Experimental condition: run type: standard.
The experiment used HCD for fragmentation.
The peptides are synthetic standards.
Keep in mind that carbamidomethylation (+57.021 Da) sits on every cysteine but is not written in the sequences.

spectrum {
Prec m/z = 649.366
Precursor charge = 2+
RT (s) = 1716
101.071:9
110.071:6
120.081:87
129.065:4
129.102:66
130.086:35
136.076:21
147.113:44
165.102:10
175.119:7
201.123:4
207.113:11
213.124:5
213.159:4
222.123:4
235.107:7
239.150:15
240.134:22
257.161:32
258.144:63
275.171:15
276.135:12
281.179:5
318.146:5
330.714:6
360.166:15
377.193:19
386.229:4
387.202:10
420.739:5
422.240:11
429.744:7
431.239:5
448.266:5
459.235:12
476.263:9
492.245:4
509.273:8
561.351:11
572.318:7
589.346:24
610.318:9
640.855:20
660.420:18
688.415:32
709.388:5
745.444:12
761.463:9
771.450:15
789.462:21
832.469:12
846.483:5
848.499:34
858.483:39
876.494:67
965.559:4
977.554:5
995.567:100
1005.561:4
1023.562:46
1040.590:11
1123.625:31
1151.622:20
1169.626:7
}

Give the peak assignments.
147.113 y1 +K, 275.171 y2 +Q, 422.240 y3 +F, 509.273 y4 +S, 610.318 y5 +T, 709.388 y6 +V, 377.193 b3 +YGR, 476.263 b4 +V, 589.346 b5 +I, 688.415 b6 +V, 789.462 b7 +T, 876.494 b8 +S, 1023.562 b9 +F, 1151.622 b10 +Q, 129.102 y1-18, 130.086 y1-17, 257.161 y2-18, 258.144 y2-17, 492.245 y4-17, 360.166 b3-17, 459.235 b4-17, 572.318 b5-17, 771.450 b7-18, 386.229 b7-18^2+, 858.483 b8-18, 429.744 b8-18^2+, 1005.561 b9-18, 448.266 a4, 561.351 a5, 660.420 a6, 761.463 a7, 848.499 a8, 995.567 a9, 1123.625 a10, 640.855 parent-17^2+, 201.123 int VT, 207.113 int SF-28, 213.159 int VI, 235.107 int SF, 276.135 int FQ, 101.071 immonium Q, 120.081 immonium F, 136.076 immonium Y

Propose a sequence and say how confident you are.
YGRVIVTSFQK
Assignment confidence: high

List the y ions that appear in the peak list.
y1, y2, y3, y4, y5 and y6.

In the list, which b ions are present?
b3, b4, b5, b6, b7, b8, b9 and b10.